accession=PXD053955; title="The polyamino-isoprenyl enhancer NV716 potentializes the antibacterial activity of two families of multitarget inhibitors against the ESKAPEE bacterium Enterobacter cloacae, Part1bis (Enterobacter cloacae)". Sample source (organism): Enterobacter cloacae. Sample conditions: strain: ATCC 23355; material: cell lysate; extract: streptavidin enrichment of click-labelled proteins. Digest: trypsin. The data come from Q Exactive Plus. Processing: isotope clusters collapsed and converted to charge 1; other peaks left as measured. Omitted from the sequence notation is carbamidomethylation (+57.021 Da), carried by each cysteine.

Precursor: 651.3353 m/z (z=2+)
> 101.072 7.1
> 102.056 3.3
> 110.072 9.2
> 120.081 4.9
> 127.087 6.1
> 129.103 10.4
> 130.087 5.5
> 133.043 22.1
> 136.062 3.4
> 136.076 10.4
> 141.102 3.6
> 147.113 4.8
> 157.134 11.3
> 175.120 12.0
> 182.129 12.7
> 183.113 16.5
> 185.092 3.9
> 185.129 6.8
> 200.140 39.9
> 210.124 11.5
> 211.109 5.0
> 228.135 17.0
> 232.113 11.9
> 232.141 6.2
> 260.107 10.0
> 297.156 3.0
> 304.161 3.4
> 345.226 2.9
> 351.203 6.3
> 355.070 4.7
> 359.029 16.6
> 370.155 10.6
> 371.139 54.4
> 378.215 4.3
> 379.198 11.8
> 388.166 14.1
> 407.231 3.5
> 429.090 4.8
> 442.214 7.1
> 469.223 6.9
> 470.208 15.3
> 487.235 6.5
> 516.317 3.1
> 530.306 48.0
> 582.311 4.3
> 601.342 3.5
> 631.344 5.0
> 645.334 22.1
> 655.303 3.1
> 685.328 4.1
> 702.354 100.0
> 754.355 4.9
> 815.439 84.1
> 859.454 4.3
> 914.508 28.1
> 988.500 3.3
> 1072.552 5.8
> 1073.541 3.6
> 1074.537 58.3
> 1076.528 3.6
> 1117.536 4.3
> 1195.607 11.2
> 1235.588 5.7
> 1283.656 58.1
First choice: QVCVLGN[Deamidated]GQLGR (99%)
Precursor error: +0.2 ppm; Explained intensity: 67%; Bonds covered: 9 of 11; Source protein: N5-carboxyaminoimidazole ribonucleotide synthase (purK, A0A330G8Z4); Protein positions: 3-14; Organism: Enterobacter cloacae; Observed mass: 1300.656 Da; Residues whose order the peaks leave open: Q1-V2, G8-Q9
Annotated peaks:
m/z 702.354: y7
m/z 815.439: y8
m/z 1074.537: y10
m/z 371.139: b3-17
m/z 530.306: y5
m/z 200.140: a2
m/z 914.508: y9
m/z 645.334: y6
m/z 133.043: immonium C(cam)
m/z 228.135: b2
m/z 470.208: b4-17
m/z 388.166: b3
m/z 175.120: y1
m/z 232.113: internal VC-28
m/z 210.124: b2-18
m/z 370.155: b3-18
m/z 260.107: internal VC
m/z 101.072: a1
m/z 469.223: b4-18
m/z 487.235: b4
m/z 232.141: y2
m/z 211.109: b2-17
m/z 754.355: b7-18
m/z 582.311: b5-18
m/z 685.328: y7-17
m/z 345.226: y3